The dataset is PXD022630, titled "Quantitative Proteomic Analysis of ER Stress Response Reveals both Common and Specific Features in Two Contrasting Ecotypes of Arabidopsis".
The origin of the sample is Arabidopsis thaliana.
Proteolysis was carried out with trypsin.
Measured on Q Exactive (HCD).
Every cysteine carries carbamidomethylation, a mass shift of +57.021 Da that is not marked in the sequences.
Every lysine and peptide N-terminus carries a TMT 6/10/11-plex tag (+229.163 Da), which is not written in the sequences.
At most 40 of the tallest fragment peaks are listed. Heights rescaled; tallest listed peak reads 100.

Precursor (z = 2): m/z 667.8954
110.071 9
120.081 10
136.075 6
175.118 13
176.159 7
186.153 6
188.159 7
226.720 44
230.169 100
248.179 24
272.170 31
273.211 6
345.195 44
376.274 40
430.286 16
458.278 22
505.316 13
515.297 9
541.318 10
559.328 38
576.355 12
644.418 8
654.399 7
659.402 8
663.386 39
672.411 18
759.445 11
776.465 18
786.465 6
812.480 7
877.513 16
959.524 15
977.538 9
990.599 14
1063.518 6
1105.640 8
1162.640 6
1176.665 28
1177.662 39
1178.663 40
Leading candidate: DLTISAEK (confidence 0.99)
Chemical formula: C53[13C]8H105N11[15N]2O19; Cleavages seen: 7 of 7; Observed mass: 1333.776 Da; Residues the ladder does not order: none
Labelled peaks:
376.274: y(1)+
505.316: y(2)+
576.355: y(3)+
663.386: y(4)+
776.465: y(5)+
877.513: y(6)+
990.599: y(7)+
345.195: b(1)+
458.278: b(2)+
559.328: b(3)+
672.411: b(4)+
759.445: b(5)+
959.524: b(7)+
541.318: b(3)-H2O+
654.399: b(4)-H2O+
812.480: b(6)-H2O+
430.286: a(2)+
644.418: a(4)+
230.169: whole tag